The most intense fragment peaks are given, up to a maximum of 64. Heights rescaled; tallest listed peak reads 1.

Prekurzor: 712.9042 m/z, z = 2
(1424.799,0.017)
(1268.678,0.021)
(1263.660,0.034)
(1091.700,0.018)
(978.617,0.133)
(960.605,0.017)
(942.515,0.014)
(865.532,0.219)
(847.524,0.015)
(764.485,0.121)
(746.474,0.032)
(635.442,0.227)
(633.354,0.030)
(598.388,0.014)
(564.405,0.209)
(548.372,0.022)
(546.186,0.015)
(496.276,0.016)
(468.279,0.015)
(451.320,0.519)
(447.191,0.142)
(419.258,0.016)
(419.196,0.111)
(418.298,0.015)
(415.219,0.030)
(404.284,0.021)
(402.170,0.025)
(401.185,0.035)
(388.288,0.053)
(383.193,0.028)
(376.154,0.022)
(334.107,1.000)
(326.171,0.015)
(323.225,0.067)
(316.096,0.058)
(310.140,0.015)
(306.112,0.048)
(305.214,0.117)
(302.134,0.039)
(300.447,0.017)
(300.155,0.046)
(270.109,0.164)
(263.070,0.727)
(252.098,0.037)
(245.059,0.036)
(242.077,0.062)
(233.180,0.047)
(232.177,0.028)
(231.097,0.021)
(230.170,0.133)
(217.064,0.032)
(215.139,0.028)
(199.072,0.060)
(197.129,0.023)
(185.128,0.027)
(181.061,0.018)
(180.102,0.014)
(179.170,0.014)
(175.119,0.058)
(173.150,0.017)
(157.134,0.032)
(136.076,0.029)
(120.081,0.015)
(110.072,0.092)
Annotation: y1+ +K[+304.2071] = 451.32; y2+ +I = 564.41; y3+ +A = 635.44; y4+ +E = 764.49; y5+ +T = 865.53; y6+ +L = 978.62; y7+ +I = 1091.70; b2+ +M[+15.9949]D = 263.07; b3+ +A = 334.11; b4+ +I = 447.19; y4-H2O+ = 746.47; y5-H2O+ = 847.52; y6-H2O+ = 960.61; b2-CH4SO+ = 199.07; b2-H2O+ = 245.06; b3-CH4SO+ = 270.11; b3-H2O+ = 316.10; b4-CH4SO+ = 383.19; b5-CH4SO+ = 496.28; a3+ = 306.11; a4+ = 419.20; p+ = 1424.80; int(AI-CO) = 157.13; int(AI) = 185.13; int(LT-H2O) = 197.13; int(LT) = 215.14; int(TE) = 231.10; int(DAI) = 300.16; int(TEA) = 302.13; int(LTEA) = 415.22; whole tag = 305.21
Candidate peptides: {"M[+15.9949]DAILTEAIK[+304.2071]": 0.99}
Formula: C56[13C]7H110N12[15N]2O20S; Theoretical neutral mass: 1423.7917 Da; Mass error: +1.5 ppm; Matched intensity: 80%; Cleavages seen: 8 of 9; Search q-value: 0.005; From protein: Heterochromatin protein 1-binding protein 3 (HP1BP3, Q5SSJ5); Position in protein: 161-170; Protein's organism: Homo sapiens; Neutral mass: 1423.794 Da; Stretches of unproven order: M1-D2

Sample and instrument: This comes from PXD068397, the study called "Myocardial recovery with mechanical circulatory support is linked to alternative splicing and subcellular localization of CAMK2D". Species: Homo sapiens. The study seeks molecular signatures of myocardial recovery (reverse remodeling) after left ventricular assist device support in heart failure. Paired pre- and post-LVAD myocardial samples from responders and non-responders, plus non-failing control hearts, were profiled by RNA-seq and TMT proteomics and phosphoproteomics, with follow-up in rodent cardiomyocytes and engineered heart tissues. Peptides were produced with trypsin as the protease. Mass spectrometer: Q Exactive HF-X. Fragments with a clear isotope pattern were recalculated as singly charged ions.